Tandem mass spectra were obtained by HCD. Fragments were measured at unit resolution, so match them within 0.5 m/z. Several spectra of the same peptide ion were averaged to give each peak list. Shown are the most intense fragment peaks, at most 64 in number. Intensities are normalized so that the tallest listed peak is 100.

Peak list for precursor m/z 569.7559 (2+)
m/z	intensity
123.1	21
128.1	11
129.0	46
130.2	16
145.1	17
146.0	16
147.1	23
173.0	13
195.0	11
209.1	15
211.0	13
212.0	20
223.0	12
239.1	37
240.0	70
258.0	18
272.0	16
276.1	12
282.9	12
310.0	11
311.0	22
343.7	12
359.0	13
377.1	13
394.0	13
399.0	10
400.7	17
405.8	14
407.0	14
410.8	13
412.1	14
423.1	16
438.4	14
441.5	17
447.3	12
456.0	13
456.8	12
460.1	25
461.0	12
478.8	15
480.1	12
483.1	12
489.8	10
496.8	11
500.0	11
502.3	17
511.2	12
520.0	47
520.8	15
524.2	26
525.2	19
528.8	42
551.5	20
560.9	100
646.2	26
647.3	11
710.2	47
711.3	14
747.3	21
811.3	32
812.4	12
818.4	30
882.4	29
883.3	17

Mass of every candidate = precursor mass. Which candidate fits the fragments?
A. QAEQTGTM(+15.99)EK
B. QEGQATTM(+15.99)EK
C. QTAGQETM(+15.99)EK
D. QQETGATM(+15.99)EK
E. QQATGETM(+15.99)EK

Final answer: E, QQATGETM(+15.99)EK. Matches among the b and y ions: 6 for A, 6 for B, 4 for C, 7 for D and 9 for E.

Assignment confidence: 99%
Annotation:
- y1-H2O, 129.0
- y1, 147.1
- b2-H2O, 239.1
- b2-NH3, 240.0
- y2, 276.1
- b3-NH3, 311.0
- b4-NH3, 412.1
- y3, 423.1
- y4, 524.2
- precursor-H2O++, 560.9
- y6, 710.2
- y6 isotope, 711.3
- y7, 811.3
- y7 isotope, 812.4
- y8, 882.4
- y8 isotope, 883.3